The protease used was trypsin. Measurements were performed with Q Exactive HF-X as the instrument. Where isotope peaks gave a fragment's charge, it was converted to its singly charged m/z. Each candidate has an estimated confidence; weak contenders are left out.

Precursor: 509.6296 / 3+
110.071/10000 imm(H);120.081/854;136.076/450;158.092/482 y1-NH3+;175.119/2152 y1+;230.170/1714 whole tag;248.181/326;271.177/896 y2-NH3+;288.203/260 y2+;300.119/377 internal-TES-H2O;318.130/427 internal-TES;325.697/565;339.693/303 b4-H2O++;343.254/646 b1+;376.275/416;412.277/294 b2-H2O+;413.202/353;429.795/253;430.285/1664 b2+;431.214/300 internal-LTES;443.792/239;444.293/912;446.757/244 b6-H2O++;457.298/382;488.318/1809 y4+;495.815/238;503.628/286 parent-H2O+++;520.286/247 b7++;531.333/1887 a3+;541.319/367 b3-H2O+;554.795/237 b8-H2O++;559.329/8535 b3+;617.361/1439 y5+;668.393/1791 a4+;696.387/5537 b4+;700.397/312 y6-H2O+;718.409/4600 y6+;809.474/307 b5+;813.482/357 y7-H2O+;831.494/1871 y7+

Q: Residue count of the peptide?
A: It has 11 residues.

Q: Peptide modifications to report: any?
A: Yes, report a TMT 6/10/11-plex tag on the N-terminus.

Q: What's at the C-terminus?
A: The residue is arginine (R).

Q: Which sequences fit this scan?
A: {"(tmt)-LSEHLTESILR": "99%"}